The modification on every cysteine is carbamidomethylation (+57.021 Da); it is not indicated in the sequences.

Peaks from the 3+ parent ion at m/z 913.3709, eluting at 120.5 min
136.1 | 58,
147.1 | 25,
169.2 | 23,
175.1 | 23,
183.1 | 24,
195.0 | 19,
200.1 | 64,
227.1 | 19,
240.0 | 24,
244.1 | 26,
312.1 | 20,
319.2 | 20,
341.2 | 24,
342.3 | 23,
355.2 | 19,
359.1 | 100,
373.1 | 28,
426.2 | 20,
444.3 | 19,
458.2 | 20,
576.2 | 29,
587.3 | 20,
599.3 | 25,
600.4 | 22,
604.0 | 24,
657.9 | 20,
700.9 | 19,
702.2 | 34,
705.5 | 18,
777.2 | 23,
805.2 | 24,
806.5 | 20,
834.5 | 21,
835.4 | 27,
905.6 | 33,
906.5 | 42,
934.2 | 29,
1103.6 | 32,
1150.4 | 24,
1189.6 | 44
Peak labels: 175.1 -> y1 +R | 359.1 -> y3 +AL | 587.3 -> y5 +LD | 702.2 -> y6 +D | 906.5 -> y8 +GF | 1150.4 -> y10 +ED | 805.2 -> b6 | 934.2 -> b7 +E | 341.2 -> y3-H2O
Proposed peptide: EREENFEENS[Phospho]EDEDGFDLDALR
Conf.: 90%
PTMs: phosphorylation on S10
Formula: C109H161N30O51P
Calculated mass: 2737.0665 Da
Precursor mass error: +8.9 ppm
Explained intensity: 28%
Backbone bonds with an ion: 8 of 21
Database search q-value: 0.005
Protein: Protein SDA1 (SDA1, P53313)
Location: 269-290
Observed mass: 2737.091 Da
Residues whose order the peaks leave open: E1-F6, E8-D12, E13-D14, G15-F16, L18-D19, A20-L21

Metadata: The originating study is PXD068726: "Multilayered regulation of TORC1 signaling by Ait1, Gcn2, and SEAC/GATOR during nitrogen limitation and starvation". Organism(s): Saccharomyces cerevisiae. Protease for the digest: trypsin. Instrument | Orbitrap Fusion Lumos. Fragment m/z values are accurate only to about 0.5.